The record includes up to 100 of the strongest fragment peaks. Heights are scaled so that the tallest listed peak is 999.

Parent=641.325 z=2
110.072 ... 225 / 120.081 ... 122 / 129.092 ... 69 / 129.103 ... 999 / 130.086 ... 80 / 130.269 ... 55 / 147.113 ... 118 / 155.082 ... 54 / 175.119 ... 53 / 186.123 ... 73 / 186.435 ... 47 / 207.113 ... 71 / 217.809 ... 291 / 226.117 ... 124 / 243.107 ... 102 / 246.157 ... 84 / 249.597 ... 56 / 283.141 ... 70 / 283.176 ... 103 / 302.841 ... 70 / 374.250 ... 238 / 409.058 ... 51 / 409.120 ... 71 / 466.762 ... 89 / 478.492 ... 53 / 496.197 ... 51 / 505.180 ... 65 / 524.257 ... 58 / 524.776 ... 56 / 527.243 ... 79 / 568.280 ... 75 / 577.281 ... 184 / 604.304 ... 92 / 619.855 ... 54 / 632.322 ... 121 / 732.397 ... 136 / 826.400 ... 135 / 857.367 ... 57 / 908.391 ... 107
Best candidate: FSDSLKDDARK [99%]
Monoisotopic mass: 1280.6361 Da | Share of listed intensity explained: 47% | Bonds covered: 5 of 10 | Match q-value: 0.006 | Source protein: Transcriptional repressor NF-X1 (Nfx1, B1AY10) | Residues: 976-986 | Species: Mus musculus | Order not shown by the fragments: F1-D3, S4-L5, A9-R10
Matched peaks: immonium F = 120.081, y1-H2O = 129.103, y1-NH3 = 130.086, y1 = 147.113, a2 = 207.113, y3 = 374.250, y8++ = 466.762, y5 = 604.304, precursor-H2O++ = 632.322, y6 = 732.397, b8 = 908.391

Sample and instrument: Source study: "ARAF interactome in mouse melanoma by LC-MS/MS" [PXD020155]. This one is from Mus musculus. Sample details: strain: NRAS-mutated mouse melanoma cells; material: cultured melanoma cells; medium: HAM F-12 with 10% fetal bovine serum; extract: anti-ARAF immunoprecipitation, on-bead tryptic digest. Proteins were subjected to digestion with trypsin. Instrument used: Q Exactive HF-X. Fragmentation used: HCD.